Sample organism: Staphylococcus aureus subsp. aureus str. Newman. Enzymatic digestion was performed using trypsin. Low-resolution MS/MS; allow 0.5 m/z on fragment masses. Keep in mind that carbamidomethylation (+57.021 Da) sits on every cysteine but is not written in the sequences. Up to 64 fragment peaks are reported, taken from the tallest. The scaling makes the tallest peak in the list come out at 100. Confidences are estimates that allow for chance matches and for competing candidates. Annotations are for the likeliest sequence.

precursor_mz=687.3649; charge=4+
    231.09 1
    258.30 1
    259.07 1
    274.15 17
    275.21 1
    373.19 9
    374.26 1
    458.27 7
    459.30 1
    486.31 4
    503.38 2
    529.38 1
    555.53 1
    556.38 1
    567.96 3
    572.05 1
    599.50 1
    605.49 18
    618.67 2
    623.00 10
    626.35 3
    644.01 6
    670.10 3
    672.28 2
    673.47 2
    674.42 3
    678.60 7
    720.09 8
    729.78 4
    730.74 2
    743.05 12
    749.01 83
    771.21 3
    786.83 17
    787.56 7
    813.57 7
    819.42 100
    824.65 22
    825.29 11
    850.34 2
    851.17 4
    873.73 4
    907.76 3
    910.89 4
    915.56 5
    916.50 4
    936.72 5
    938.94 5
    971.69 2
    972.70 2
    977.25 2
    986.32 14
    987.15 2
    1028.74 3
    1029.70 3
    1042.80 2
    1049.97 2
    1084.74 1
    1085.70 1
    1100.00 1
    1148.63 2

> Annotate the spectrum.
274.15 is y2, 972.70 is y8, 623.00 is y11(2+), 729.78 is y13(2+), 851.17 is y15(2+), 907.76 is y16(2+), 605.49 is y16(3+), 1029.70 is y18(2+), 824.65 is y22(3+), 825.29 is b22(3+), 672.28 is b6-NH3, 915.56 is b8-H2O, 373.19 is b3-NH3 or y6(2+), 749.01 is y20(3+) or b20(3+)

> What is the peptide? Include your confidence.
{"QFNISVEDIKNTLGNTDIIKNDVR": "99%"}